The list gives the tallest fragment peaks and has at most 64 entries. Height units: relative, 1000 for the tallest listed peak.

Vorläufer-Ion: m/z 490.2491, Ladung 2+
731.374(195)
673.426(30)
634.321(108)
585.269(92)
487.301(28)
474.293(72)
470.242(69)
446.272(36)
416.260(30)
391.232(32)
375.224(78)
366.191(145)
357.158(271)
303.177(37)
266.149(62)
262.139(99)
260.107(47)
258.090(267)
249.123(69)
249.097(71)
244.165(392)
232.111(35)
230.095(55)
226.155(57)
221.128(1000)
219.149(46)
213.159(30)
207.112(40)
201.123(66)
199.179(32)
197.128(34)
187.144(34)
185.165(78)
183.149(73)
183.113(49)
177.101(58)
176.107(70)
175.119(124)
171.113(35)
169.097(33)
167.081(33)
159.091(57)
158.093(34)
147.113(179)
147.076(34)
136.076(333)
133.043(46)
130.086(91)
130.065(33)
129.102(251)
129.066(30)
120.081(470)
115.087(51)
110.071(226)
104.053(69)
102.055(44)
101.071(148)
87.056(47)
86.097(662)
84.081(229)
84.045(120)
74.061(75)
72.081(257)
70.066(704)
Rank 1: TFPC[Carbamidomethyl]VLDK
Confidence: confident
Molecular formula: C44H70N10O13S
Precursor error: -0.8 ppm
Share of listed intensity explained: 68%
Cleavages seen: 6 of 7
Protein: Actin related protein T2 (ACTRT2, A0AC11D443)
Residues: 203-210
Taxon: Ovis aries
Observed mass: 978.484 Da
Order taken from the database: T1-F2
Fragment annotation: 70.066 [imm P], 72.081 [imm V], 74.061 [a1], 84.081 [imm K-17], 86.097 [imm L/I], 120.081 [imm F], 129.102 [y1-18], 130.086 [y1-17], 133.043 [imm C(cam)], 147.113 [y1], 185.165 [int. VL-28], 213.159 [int. VL], 221.128 [a2], 230.095 [int. PC[Carbamidomethyl]-28], 232.111 [int. C[Carbamidomethyl]V-28], 249.123 [b2], 258.090 [int. PC[Carbamidomethyl]], 260.107 [int. C[Carbamidomethyl]V], 262.139 [y2], 357.158 [int. PC[Carbamidomethyl]V], 366.191 [y6(2+)], 375.224 [y3], 470.242 [int. PC[Carbamidomethyl]VL], 474.293 [y4], 585.269 [int. PC[Carbamidomethyl]VLD], 634.321 [y5], 731.374 [y6]

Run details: The sample comes from Ovis aries. Label-free shotgun proteomics of sperm from tropically adapted hair rams classified as high or low semen freezability based on the loss of post-thaw motility. Each ram contributed two pooled sperm samples, from odd- and even-numbered collection days, each run in technical duplicate. The aim was to find proteins linked to sperm cryotolerance. The sample: strain: hair sheep. The peptides come from proteins digested with trypsin. MS/MS acquired on Q Exactive Plus.